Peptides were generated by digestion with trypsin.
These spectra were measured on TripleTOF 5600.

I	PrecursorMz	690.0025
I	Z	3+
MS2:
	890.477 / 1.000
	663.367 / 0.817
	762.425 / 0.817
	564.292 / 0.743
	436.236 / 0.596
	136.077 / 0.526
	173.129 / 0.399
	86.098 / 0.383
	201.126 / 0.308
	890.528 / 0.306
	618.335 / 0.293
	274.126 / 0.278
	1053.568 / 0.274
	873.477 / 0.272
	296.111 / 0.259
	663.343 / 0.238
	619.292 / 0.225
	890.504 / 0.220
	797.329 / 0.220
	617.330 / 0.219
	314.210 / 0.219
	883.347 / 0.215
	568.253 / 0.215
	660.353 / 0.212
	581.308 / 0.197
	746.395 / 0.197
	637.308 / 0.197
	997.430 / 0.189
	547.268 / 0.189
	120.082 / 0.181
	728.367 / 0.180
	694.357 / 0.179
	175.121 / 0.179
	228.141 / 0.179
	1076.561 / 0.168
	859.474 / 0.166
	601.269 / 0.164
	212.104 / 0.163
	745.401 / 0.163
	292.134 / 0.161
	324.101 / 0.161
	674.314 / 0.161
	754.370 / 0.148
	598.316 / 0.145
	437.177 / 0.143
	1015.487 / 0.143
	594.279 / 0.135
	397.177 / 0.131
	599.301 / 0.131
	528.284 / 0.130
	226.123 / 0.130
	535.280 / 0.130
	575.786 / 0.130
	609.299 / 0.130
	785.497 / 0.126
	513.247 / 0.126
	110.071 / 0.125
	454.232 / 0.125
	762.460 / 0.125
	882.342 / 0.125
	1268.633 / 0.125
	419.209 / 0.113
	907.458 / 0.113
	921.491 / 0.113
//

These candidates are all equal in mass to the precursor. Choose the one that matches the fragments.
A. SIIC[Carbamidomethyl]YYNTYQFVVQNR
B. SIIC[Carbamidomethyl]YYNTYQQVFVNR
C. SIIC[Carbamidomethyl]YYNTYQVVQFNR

Answer: C

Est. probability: 0.99
Identified fragments:
y1	175.121
y3	436.236
y4	564.292
y5	663.367
y6	762.425
y7	890.477
y8	1053.568
y10	1268.633
b2	201.126
b3	314.210
b5	637.308
y3-17	419.209
y4-17	547.268
y6-17	745.401
y7-17	873.477
b5-18	619.292
a2	173.129
IC[Carbamidomethyl] internal	274.126
YQ internal	292.134
immonium L/I	86.098
immonium F	120.082
immonium Y	136.077